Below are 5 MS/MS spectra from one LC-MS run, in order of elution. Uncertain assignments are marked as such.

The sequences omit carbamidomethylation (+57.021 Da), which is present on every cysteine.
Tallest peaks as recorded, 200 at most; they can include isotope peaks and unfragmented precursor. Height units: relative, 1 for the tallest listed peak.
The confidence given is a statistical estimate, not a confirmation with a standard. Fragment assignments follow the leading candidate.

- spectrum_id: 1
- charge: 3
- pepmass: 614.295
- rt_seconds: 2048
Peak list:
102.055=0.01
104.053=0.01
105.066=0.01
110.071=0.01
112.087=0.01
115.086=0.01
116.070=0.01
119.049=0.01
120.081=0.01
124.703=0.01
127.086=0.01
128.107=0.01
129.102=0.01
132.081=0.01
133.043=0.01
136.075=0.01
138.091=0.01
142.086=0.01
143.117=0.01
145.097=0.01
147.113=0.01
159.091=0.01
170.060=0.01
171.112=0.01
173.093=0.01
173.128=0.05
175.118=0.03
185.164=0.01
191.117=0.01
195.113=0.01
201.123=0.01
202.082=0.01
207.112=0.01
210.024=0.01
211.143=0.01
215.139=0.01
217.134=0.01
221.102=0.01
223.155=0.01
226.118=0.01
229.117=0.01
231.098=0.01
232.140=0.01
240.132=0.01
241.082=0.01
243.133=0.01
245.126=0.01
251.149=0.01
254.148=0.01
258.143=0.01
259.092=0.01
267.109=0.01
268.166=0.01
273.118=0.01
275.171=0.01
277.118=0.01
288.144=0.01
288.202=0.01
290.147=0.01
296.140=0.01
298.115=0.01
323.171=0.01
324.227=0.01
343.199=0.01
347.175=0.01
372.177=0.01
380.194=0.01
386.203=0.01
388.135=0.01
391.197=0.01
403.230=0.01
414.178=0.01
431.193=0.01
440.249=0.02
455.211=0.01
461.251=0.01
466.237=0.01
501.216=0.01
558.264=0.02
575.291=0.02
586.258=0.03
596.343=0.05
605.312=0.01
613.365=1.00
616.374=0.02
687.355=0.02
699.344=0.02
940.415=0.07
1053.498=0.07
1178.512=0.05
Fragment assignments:
147.113: y1
275.171: y2
138.091: y2^2
461.251: y3
575.291: y4
940.415: y7
1053.498: y8
201.123: b2
129.102: y1-18
258.143: y2-17
558.264: y4-17
173.128: a2
380.194: internal EHL
414.178: internal FEH
102.055: immonium E
110.071: immonium H
120.081: immonium F
136.075: immonium Y
159.091: immonium W
Best candidate: SITAFEHLSYDNWQK picked at isotope +2
Posterior probability: 99%
Molecular formula: C84H119N21O26
Theoretical neutral mass: 1837.8635 Da
Share of listed intensity explained: 18%
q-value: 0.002

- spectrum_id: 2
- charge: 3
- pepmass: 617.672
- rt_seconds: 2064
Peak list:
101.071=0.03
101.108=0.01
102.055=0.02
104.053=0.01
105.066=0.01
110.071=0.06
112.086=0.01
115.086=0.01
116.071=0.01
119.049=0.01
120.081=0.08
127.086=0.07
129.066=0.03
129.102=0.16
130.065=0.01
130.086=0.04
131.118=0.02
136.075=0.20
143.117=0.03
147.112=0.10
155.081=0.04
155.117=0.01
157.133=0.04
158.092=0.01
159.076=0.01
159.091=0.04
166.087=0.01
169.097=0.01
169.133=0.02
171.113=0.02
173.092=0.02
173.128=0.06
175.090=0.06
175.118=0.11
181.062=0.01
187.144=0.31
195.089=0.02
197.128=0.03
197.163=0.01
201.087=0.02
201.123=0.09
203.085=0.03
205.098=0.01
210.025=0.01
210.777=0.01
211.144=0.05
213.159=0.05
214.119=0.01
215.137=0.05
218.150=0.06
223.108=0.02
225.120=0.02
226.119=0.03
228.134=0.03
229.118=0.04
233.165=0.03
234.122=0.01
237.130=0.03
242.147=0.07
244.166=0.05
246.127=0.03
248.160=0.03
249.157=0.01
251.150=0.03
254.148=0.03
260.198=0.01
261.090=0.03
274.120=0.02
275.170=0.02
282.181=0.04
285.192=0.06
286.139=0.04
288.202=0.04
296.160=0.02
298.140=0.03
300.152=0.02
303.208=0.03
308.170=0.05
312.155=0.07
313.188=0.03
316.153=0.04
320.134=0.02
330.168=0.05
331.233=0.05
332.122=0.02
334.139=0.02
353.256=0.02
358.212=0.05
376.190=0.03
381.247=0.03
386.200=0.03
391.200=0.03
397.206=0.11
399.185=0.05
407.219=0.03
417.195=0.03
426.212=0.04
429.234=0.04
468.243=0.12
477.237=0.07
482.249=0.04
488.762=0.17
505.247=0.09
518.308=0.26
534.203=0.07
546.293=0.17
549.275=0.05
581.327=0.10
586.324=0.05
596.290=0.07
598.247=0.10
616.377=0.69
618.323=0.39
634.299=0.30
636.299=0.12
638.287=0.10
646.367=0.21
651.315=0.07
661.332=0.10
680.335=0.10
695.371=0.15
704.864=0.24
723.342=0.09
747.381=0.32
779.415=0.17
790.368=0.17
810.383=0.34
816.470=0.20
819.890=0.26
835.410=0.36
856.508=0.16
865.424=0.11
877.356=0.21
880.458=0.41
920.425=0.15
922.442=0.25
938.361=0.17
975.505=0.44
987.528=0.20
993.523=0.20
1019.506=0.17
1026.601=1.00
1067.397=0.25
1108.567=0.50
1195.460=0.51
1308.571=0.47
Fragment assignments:
147.112: y1
244.166: y2
358.212: y3
779.415: y7
880.458: y8
1108.567: y10
213.159: b2
429.234: b4
129.102: y1-18
130.086: y1-17
296.160: y5-17^2
488.762: y9-17^2
101.108: immonium K
110.071: immonium H
Best candidate: VLDTLSIDLTNGHINPK picked at isotope +1
Posterior probability: 90%
Molecular formula: C81H136N22O27
Theoretical neutral mass: 1848.9945 Da
Share of listed intensity explained: 12%
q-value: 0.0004

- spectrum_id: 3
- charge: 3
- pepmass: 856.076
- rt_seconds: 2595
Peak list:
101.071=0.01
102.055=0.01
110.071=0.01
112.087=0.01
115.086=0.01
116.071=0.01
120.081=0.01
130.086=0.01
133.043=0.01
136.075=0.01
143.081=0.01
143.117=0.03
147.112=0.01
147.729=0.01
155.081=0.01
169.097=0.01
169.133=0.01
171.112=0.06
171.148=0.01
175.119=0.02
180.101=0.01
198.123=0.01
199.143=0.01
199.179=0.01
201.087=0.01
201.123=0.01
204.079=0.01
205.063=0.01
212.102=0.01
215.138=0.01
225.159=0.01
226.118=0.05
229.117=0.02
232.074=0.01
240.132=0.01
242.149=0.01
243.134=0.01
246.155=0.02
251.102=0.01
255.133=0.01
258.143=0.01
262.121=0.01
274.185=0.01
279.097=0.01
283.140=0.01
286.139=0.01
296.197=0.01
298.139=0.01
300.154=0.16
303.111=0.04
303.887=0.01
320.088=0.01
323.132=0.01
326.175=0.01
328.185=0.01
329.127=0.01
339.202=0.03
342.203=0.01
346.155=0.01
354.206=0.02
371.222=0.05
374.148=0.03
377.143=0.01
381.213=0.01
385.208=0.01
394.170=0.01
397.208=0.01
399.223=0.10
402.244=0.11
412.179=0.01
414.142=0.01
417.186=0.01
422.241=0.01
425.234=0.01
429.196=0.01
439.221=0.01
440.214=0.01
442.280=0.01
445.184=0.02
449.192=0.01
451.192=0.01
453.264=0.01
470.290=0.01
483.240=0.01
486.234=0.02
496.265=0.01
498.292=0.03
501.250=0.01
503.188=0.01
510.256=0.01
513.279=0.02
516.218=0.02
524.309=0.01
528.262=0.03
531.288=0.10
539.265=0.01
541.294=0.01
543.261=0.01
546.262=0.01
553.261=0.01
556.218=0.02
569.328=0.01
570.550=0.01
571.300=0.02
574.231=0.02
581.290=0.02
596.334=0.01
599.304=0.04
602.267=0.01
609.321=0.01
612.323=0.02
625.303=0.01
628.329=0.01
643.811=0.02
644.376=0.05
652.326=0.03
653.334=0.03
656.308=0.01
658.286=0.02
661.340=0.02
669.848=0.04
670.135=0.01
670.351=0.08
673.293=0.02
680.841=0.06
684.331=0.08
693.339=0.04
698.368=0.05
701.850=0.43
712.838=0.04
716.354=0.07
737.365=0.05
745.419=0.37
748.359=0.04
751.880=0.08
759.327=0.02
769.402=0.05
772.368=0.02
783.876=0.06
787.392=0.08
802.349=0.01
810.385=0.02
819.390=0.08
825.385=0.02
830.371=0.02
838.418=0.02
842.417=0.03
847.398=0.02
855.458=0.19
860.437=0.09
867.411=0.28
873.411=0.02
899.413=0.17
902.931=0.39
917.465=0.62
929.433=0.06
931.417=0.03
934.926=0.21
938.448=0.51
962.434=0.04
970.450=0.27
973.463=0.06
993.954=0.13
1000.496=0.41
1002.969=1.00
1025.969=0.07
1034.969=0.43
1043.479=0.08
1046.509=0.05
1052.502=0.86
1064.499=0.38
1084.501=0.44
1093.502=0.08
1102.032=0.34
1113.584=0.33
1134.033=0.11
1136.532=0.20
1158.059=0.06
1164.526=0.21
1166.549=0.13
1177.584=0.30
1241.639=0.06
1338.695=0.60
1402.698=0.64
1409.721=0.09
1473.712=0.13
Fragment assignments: -
Best candidate: no confident match

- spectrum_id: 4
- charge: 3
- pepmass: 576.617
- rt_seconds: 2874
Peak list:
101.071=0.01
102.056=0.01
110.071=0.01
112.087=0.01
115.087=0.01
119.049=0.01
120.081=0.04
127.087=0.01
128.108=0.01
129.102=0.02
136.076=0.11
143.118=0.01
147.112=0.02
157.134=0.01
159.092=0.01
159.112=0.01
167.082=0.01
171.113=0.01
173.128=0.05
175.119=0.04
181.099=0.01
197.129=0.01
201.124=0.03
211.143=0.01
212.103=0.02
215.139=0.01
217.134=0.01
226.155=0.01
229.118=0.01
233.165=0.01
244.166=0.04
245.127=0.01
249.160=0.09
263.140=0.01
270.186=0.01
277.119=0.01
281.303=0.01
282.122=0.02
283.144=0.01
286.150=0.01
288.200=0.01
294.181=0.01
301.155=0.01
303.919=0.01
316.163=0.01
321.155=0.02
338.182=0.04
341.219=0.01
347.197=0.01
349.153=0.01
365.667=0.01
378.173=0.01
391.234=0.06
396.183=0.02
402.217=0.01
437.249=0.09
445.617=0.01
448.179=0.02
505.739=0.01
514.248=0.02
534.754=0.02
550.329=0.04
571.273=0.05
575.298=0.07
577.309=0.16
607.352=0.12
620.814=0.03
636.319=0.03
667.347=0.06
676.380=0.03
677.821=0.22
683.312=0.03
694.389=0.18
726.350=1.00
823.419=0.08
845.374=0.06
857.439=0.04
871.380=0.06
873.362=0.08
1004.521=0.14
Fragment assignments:
175.119: y1
338.182: y2
437.249: y3
550.329: y4
607.352: y5
694.389: y6
857.439: y7
1004.521: y8
571.273: y9^2
677.821: y11^2
726.350: y12^2
871.380: b7
321.155: y2-17
676.380: y6-18
249.160: a2
143.118: internal GL-28
171.113: internal GL
212.103: internal PN
263.140: internal VY
448.179: internal PNVD(na)
112.087: immonium R-17
120.081: immonium F
136.076: immonium Y
Best candidate: LYPNVDFYSGLVYR and a sodium ion in place of a proton (+21.982 Da), position not fixed by the fragments
Posterior probability: 90%

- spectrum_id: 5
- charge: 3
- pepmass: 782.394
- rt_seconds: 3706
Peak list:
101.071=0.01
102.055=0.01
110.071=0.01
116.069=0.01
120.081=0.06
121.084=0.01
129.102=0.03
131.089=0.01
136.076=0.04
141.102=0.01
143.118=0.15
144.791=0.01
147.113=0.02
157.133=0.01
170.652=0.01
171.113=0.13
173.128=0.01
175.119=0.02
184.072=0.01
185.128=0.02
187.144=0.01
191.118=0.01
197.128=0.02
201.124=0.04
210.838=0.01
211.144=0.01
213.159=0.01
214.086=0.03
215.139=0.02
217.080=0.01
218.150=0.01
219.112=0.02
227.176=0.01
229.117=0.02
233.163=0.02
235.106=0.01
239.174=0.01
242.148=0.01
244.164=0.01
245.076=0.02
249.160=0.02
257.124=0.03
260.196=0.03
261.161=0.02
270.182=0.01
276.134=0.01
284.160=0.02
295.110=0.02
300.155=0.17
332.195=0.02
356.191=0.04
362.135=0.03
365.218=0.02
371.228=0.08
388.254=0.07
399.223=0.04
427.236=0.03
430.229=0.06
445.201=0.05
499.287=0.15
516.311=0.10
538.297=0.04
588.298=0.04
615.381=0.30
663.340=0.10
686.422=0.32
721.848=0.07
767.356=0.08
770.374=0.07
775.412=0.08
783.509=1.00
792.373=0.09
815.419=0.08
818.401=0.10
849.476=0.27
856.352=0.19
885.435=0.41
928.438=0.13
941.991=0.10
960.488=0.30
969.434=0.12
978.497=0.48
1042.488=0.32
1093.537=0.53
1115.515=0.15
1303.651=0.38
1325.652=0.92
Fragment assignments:
147.113: y1
260.196: y2
388.254: y3
516.311: y4
615.381: y5
686.422: y6
849.476: y7
1115.515: y9
1325.652: y11
663.340: y11^2
770.374: y13^2
171.113: b2
300.155: b3
399.223: b4
129.102: y1-18
371.228: y3-17
499.287: y4-17
1303.651: b12-64
143.118: a2
201.124: internal EV-28
211.144: internal PI
213.159: internal VL
229.117: internal EV
233.163: internal LF-28
235.106: internal YA
242.148: internal QL
257.124: internal QQ
261.161: internal LF
295.110: internal FM(ox)
356.191: internal VQQ
362.135: internal M(ox)VD
101.071: immonium Q
102.055: immonium E
120.081: immonium F
136.076: immonium Y
121.084: immonium F M+1
Best candidate: GLEVLFM(ox)VDPIDEYAVQQLK + a sodium ion in place of a proton (+21.982 Da) (site open)
Posterior probability: 90%

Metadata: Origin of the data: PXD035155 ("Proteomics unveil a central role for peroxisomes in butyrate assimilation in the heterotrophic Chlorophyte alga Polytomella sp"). In terms of species, the sample is from Polytomella sp. SAG 198.80. Total cell proteins stacked in 12% SDS-PAGE, in-gel trypsin digestion; nanoLC-MS/MS on Ultimate 3000 RSLCnano with C18 column (80 min gradient) and Q Exactive HF; label-free MS1 quantification. Sample conditions: strain: SAG 198.80; material: cells; medium: HBP medium with butyrate (1 gC/L); time: exponential growth phase. Cleaved with trypsin. Recorded on Q Exactive HF.